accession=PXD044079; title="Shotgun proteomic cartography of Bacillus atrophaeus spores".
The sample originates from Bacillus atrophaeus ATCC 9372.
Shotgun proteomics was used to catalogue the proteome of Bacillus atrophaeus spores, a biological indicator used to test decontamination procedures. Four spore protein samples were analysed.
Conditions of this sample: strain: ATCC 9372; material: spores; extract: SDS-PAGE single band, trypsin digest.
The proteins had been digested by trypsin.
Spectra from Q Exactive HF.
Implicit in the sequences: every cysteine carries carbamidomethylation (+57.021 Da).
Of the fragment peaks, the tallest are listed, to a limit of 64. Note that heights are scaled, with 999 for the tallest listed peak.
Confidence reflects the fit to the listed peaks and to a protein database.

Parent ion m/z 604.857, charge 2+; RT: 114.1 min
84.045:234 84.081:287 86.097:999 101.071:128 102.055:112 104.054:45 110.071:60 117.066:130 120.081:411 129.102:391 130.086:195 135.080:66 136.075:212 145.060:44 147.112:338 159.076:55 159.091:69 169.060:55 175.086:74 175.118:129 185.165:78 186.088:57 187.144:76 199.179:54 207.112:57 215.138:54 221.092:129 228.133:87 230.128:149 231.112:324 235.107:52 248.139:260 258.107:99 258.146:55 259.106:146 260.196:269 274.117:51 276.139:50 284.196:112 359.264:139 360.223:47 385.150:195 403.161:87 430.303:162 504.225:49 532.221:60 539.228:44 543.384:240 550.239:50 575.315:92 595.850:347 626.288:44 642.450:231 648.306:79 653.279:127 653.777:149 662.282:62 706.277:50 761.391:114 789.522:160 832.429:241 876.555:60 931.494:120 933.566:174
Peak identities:
147.112 y1 +K
260.196 y2 +L
359.264 y3 +V
430.303 y4 +A
543.384 y5 +L
642.450 y6 +V
789.522 y7 +F
876.555 y8 +S
933.566 y9 +G
129.102 y1-H2O
130.086 y1-NH3
259.106 b2-NH3
403.161 b4-NH3
648.306 b6-H2O
761.391 b7-H2O
832.429 b8-H2O
931.494 b9-H2O
101.071 a1
248.139 a2
595.850 precursor-H2O²⁺
117.066 internal GS-CO
145.060 internal GS
207.112 internal SF-CO
235.107 internal SF
284.196 internal VLA
84.045 immonium Q-NH3
84.081 immonium K-NH3
86.097 immonium L/I
120.081 immonium F
Ranked matches:
- QFGSFVLAVLK (prob. 99%)
Modifications: none | Elemental formula: C59H93N13O14 | Bond coverage: 9 of 10 | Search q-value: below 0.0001 | From protein: Permease (BATR1942_14865, A0ABM5M176) | Location: 46-56 | Organism: Bacillus atrophaeus | Precursor neutral mass: 1207.699 Da | Residues whose order the peaks leave open: Q1-F2